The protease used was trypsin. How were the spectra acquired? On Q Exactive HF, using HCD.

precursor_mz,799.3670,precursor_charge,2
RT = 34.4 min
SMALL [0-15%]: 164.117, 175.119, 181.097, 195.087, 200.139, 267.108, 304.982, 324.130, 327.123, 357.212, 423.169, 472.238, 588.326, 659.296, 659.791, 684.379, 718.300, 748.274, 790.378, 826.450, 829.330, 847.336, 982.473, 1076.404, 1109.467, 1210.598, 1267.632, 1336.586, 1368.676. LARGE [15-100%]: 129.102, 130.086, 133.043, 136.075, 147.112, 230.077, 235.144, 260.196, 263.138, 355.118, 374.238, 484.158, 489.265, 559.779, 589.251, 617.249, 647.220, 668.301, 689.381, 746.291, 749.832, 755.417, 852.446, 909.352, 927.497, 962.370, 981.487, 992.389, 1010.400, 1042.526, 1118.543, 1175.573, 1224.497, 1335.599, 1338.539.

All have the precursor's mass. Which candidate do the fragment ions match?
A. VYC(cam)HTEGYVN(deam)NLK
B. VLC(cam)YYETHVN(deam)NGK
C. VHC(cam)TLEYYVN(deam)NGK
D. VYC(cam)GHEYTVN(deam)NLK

(D)

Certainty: very high, 99%
Ions assigned:
  129.102 y1-H2O
  130.086 y1-NH3
  133.043 imm(C(cam))
  136.075 imm(Y)
  147.112 y1
  195.087 internal GH
  230.077 internal N(deam)N
  235.144 a2
  260.196 y2
  263.138 b2
  267.108 internal HE
  324.130 internal GHE
  355.118 internal C(cam)GH
  357.212 y3-NH3
  374.238 y3
  423.169 b3
  472.238 y4-NH3
  484.158 internal C(cam)GHE
  489.265 y4
  559.779 y9(2+)
  589.251 a5
  617.249 b5
  659.296 y11-H2O(2+)
  659.791 y11-NH3(2+)
  668.301 y11(2+)
  689.381 y6
  718.300 a6
  746.291 b6
  749.832 y12(2+)
  852.446 y7
  909.352 b7
  981.487 y8
  992.389 b8-H2O
  1010.400 b8
  1109.467 b9
  1118.543 y9
  1175.573 y10
  1224.497 b10
  1335.599 y11
  1338.539 b11